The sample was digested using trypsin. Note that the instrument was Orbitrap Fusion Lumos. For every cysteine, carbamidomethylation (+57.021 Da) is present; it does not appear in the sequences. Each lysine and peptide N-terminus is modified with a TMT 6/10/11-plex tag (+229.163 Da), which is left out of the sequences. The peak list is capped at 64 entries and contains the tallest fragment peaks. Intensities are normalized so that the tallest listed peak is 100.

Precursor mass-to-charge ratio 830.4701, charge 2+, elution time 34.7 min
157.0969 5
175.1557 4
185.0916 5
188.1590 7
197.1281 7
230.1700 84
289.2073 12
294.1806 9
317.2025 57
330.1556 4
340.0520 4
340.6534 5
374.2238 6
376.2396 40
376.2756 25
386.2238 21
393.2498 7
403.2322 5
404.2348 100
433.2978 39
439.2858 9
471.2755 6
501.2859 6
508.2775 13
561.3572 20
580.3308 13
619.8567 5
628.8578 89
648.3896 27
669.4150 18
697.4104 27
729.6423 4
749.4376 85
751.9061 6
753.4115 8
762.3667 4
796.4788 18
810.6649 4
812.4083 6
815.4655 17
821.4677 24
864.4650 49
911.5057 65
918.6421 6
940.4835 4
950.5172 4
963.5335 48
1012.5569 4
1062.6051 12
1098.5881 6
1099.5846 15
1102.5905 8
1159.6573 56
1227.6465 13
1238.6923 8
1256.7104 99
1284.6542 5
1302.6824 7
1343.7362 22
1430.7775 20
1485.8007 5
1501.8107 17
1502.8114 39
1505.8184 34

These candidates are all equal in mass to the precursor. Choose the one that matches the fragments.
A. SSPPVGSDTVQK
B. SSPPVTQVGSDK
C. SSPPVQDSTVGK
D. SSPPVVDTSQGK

SSPPVVDTSQGK, listed as D. The b and y ions that match come to 13 for A, 13 for B, 16 for C and 22 for D.

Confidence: 0.99
Fragment assignments: 157.0969 is internal SP-28; 185.0916 is internal SP; 197.1281 is internal PV; 230.1700 is whole tag; 289.2073 is a(1); 294.1806 is internal PPV; 317.2025 is b(1); 376.2396 is a(2); 376.2756 is y(1); 386.2238 is b(2)-18; 393.2498 is internal PPVV; 404.2348 is b(2); 433.2978 is y(2); 501.2859 is b(3); 508.2775 is internal PPVVD; 561.3572 is y(3); 580.3308 is y(9)^2+; 619.8567 is y(10)-18^2+; 628.8578 is y(10)^2+; 648.3896 is y(4); 669.4150 is a(5); 697.4104 is b(5); 749.4376 is y(5); 796.4788 is b(6); 821.4677 is precursor-18^2+; 864.4650 is y(6); 911.5057 is b(7); 963.5335 is y(7); 1012.5569 is b(8); 1062.6051 is y(8); 1099.5846 is b(9); 1159.6573 is y(9); 1227.6465 is b(10); 1238.6923 is y(10)-18; 1256.7104 is y(10); 1343.7362 is y(11)